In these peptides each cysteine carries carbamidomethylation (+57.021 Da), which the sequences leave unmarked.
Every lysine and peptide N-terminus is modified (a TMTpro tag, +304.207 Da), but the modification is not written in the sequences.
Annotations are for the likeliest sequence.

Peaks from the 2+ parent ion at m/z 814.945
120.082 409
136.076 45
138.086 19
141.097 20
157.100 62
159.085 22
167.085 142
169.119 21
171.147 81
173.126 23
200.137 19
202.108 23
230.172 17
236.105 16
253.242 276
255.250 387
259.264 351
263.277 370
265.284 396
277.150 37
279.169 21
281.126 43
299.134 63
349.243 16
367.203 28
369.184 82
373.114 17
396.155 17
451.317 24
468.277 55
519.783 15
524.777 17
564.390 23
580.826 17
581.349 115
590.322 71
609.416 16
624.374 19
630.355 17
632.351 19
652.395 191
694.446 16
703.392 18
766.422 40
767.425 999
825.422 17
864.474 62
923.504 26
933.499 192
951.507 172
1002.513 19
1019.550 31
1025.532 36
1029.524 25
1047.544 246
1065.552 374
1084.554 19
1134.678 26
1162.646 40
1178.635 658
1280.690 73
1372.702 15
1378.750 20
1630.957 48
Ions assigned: b4 = 767.425; b8 = 1178.635; F immonium = 120.082; b7 = 1065.552; b7-18 = 1047.544; b6-18 = 933.499; b3 = 652.395; b6 = 951.507; int(PSN) = 299.134; b5 = 864.474; b1 = 468.277; Y immonium = 136.076; int(PSN-18) = 281.126
Hits:
- YLADPSNLFVVS	secure
Theoretical neutral mass: 1627.8782 Da | Share of listed intensity explained: 52% | Cleavages seen: 7 of 11 | Source protein: Protein MEMO1 (Memo1, A0A9J7K0Y6) | Position in protein: 207-218 | Protein's organism: Cricetulus griseus | Measured neutral mass: 1627.875 Da | Peptide ends: one end was not made by the enzyme | Order not shown by the fragments: L2-A3, F9-S12

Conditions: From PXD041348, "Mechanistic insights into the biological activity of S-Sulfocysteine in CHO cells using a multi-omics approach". Biological source: Cricetulus griseus. The sample: run type: fraction series; strain: CHO-K1 GS; material: cells; extract: tryptic peptides, high pH reversed-phase fraction; fraction: fraction 3. The digestion used trypsin. The experiment used timsTOF Pro as its mass spectrometer.